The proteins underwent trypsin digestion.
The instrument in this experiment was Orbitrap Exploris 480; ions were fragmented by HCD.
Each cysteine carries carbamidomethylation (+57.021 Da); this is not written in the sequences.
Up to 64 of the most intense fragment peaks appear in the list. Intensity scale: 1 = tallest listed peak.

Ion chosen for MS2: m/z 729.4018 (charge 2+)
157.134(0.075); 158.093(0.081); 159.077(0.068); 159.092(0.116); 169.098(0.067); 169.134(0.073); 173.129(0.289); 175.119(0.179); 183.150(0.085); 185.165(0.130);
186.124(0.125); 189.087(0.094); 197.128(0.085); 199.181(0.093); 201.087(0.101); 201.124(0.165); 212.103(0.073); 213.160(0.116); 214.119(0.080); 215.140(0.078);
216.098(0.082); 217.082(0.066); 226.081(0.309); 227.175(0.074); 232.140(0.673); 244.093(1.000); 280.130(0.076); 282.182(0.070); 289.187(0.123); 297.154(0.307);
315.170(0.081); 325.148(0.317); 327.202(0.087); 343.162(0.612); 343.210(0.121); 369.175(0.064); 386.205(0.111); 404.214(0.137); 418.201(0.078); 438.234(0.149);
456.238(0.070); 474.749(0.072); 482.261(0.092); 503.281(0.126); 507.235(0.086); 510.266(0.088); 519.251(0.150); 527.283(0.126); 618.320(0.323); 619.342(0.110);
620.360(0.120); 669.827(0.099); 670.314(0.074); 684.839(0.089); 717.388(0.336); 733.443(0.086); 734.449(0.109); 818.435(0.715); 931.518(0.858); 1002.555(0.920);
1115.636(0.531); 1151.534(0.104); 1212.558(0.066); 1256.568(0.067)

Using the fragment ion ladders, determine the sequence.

Neutral mass 1456.789 Da (precursor m/z 729.4018, 2+).

Series: y; read from: C-terminus; start: water plus a proton (19.018):
y1 175.119: +156.101 = R
y2 232.140: +57.021 = G
y(n) 418.201: +186.061 = a gap (could be W, or A + D, or E + G, in either order)
y(n) 519.251: +101.050 = T
y(n) 618.320: +99.069 = V
y(n) 717.388: +99.068 = V
y(n) 818.435: +101.047 = T
y(n) 931.518: +113.083 = L/I
y(n) 1002.555: +71.037 = A
y(n) 1115.636: +113.081 = L/I
Last y ion to MH+: 342.16 = a gap, not read here

b-ion series, N-terminus onward, starting at 1.007 (a proton):
b2 244.093: +243.086 = a gap (could be D + Q, or E + N, or G + W, in either order)
b3 343.162: +99.069 = V
b5 527.283: +184.121 = a gap (could be A + L/I, in either order)

Combined: <gap 243.086>VLALTVVT<gap 186.061>GR. These steps give only the mass of each gap. I and L are not distinguished.

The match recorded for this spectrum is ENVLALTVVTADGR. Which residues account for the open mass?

EN weighs 243.086, for the gap of 243.086.
AD weighs 186.064, for the gap of 186.061.
Its calculated mass is 1456.789 Da, and the precursor gives 1456.789.

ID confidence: firm
Labelled peaks: 158.093 (y1-NH3) | 173.129 (internal TV-CO) | 175.119 (y1) | 185.165 (internal VL-CO) | 186.124 (internal NV-CO) | 197.128 (internal LT-H2O) | 201.124 (internal TV) | 213.160 (internal VL) | 214.119 (internal NV) | 215.140 (internal LT) | 216.098 (a2) | 226.081 (b2-H2O) | 232.140 (y2) | 244.093 (b2) | 325.148 (b3-H2O) | 327.202 (internal NVL) | 343.162 (b3) | 418.201 (y4) | 438.234 (b4-H2O) | 519.251 (y5) | 527.283 (b5) | 618.320 (y6) | 717.388 (y7) | 818.435 (y8) | 931.518 (y9) | 1002.555 (y10) | 1115.636 (y11)